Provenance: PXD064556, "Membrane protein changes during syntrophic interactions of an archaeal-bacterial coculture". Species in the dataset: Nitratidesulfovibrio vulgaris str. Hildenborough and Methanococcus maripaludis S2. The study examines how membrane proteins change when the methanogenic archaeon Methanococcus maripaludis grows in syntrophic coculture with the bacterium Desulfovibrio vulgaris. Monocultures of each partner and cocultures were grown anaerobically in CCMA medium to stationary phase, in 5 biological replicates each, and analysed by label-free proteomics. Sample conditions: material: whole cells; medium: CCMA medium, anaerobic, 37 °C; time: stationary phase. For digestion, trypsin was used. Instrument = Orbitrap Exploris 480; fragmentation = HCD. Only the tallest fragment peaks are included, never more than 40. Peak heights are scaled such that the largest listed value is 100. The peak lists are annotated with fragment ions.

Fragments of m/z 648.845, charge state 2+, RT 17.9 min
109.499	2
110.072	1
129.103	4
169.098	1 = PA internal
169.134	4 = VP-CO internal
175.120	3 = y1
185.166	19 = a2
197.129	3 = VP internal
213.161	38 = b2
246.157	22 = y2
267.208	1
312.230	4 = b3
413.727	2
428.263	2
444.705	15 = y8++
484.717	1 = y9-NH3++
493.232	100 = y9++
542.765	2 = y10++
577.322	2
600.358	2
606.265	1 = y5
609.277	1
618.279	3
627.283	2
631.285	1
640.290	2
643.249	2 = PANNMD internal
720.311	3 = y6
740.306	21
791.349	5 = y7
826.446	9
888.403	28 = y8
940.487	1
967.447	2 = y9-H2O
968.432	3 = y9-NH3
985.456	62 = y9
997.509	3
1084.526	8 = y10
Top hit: VIVPPANNMDAR - firm
Cleavages seen: 8 of 11
Protein: Peroxiredoxin (MMP1174, Q6LY19)
Location: 180-191
Observed mass: 1295.675 Da
Stretches of unproven order: V1-I2, N8-D10